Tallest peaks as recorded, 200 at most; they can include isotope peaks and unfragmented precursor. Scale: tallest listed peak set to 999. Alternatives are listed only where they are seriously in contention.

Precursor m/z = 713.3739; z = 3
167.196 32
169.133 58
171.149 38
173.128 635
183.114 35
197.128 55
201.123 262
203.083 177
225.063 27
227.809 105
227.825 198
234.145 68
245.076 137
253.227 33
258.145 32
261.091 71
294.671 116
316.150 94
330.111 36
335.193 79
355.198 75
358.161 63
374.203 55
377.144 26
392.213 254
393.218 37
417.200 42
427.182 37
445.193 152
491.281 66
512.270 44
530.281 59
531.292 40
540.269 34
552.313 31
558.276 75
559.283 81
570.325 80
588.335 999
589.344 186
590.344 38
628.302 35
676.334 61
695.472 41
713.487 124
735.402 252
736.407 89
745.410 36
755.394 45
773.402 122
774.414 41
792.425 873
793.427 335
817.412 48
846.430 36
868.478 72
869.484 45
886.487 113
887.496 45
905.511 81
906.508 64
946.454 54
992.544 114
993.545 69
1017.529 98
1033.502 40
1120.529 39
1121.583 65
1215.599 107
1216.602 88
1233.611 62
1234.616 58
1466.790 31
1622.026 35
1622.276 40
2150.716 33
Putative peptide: SLDEIKSIMESIGFPVGTSK (99%)
Mods: none; Calculated monoisotopic mass: 2137.0977 Da; Mass error: +1.0 ppm; Matched intensity: 82%; Backbone bonds with an ion: 16 of 19; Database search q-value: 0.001; Protein match: DNA-directed RNA polymerase subunit alpha (rpoA, A0A6C7UHX4); Location: 297-316; Order not shown by the fragments: S1-L2, K6-S7, S19-K20
Peaks accounted for: 169.133 is internal-PV-28, 173.128 is a2, 183.114 is b2-18, 197.128 is internal-PV, 201.123 is b2, 234.145 is y2, 245.076 is internal-DE, 258.145 is internal-SIG, 261.091 is internal-ME, 294.671 is y6^2, 316.150 is b3, 335.193 is y3, 355.198 is internal-PVGT, 358.161 is internal-LDE, 374.203 is y4-18, 392.213 is y4, 393.218 is y4 13C, 417.200 is a4, 427.182 is b4-18, 445.193 is b4, 491.281 is y5, 530.281 is a5, 540.269 is b5-18, 558.276 is b5, 570.325 is y6-18, 588.335 is y6, 589.344 is y6 13C, 590.344 is y6 13C2, 735.402 is y7, 736.407 is y7 13C, 745.410 is a7, 755.394 is b7-18, 773.402 is b7, 792.425 is y8, 793.427 is y8 13C, 868.478 is b8-18, 869.484 is b8-18 13C, 886.487 is b8, 887.496 is b8 13C, 905.511 is y9, 906.508 is y9 13C, 992.544 is y10, 993.545 is y10 13C, 1017.529 is b9, 1121.583 is y11, 1215.599 is b11-18, 1216.602 is b11-18 13C, 1233.611 is b11, 1234.616 is b11 13C

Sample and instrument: Species: Campylobacter jejuni. Recorded for this sample: material: bacterial colonies isolated from retail chicken meat; medium: selective agar, microaerobic, 37 °C; extract: whole-cell lysate, in-gel trypsin digest. Proteolysis was carried out with trypsin. The measurements were made on Orbitrap Exploris 240.